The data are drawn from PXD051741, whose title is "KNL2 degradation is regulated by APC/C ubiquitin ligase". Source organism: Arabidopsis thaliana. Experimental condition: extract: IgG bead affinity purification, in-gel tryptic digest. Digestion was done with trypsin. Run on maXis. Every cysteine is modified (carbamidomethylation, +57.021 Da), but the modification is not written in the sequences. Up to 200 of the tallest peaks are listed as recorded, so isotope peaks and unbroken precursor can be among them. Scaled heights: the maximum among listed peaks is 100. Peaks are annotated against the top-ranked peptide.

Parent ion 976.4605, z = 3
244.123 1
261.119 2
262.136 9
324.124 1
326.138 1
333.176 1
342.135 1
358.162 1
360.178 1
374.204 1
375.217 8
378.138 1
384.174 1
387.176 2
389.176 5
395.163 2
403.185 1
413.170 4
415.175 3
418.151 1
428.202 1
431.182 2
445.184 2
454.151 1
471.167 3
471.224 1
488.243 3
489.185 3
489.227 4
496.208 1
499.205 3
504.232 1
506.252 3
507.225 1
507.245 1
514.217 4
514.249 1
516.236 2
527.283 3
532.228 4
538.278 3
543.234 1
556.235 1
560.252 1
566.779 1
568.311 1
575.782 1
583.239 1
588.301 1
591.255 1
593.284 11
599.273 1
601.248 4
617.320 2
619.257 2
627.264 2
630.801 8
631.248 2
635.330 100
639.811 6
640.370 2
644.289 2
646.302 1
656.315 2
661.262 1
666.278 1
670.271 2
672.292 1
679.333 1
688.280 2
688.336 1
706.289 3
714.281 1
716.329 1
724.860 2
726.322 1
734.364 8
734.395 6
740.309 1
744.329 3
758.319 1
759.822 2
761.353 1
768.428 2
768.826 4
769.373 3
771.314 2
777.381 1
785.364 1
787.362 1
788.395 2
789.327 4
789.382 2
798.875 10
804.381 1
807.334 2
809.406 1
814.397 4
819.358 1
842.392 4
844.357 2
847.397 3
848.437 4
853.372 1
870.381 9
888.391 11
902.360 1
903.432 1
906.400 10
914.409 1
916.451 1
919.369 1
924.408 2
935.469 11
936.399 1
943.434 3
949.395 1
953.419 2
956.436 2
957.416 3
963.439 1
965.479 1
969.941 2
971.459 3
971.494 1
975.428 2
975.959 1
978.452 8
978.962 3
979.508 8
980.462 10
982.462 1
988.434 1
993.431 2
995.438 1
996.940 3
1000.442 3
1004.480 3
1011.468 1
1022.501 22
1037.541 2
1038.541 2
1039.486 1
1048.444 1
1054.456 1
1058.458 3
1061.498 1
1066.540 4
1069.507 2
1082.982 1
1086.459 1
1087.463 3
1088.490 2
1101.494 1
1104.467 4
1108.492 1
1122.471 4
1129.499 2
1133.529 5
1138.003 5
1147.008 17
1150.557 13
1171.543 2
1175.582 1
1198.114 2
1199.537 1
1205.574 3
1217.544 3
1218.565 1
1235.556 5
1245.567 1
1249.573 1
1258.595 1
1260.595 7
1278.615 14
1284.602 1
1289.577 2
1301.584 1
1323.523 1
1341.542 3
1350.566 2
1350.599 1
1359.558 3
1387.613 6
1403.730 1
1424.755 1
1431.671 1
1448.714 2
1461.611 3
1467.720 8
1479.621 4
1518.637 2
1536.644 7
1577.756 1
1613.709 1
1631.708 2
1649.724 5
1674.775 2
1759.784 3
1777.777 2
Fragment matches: 262.136 y2, 375.217 y3, 538.278 y4, 635.330 y5, 734.395 y6, 848.437 y7, 935.469 y8, 1022.501 y9, 1150.557 y10, 575.782 y10²⁺, 1278.615 y11, 639.811 y11²⁺, 1448.714 y13, 724.860 y13²⁺, 1577.756 y14, 789.382 y14²⁺, 903.432 y16²⁺, 1011.468 y18²⁺, 1284.602 y24²⁺, 431.182 b6, 532.228 b7, 619.257 b8, 706.289 b9, 807.334 b10, 906.400 b11, 993.431 b12, 1122.471 b13, 1235.556 b14, 1479.621 b16, 1536.644 b17, 1649.724 b18, 1777.777 b19, 244.123 y2-H2O, 617.320 y5-H2O, 1004.480 y9-H2O, 1133.529 y10-NH3, 566.779 y10-H2O²⁺, 1260.595 y11-H2O, 630.801 y11-H2O²⁺, 1674.775 y15-H2O, 342.135 b5-H2O, 413.170 b6-H2O, 514.217 b7-H2O, 601.248 b8-H2O, 688.280 b9-H2O, 789.327 b10-H2O, 888.391 b11-H2O, 1104.467 b13-H2O, 1217.544 b14-H2O, 1461.611 b16-H2O, 1518.637 b17-H2O, 1631.708 b18-H2O, 1759.784 b19-H2O, 403.185 a6, 504.232 a7, 261.119 internal-PY, 374.204 internal-PYI, 415.175 internal-IDEG, 445.184 internal-SEID, 489.227 internal-PYID
Potential peptides:
1) GASGSATSSTVSEIDEGIQQSSNVPYIDK - 99%
PTMs: none
Elemental formula: C121H195N33O51
Calculated monoisotopic mass: 2926.3680 Da
Precursor mass error: -2.8 ppm
Explained intensity: 53%
Precursor neutral mass: 2926.360 Da
Order not shown by the fragments: G1-S5, D28-K29
Apparently also in the isolation window: NSVGLTQQEILQLPTGPR (2+), giving 527.283 y5, 640.370 y6, 768.428 y7, 1424.755 b13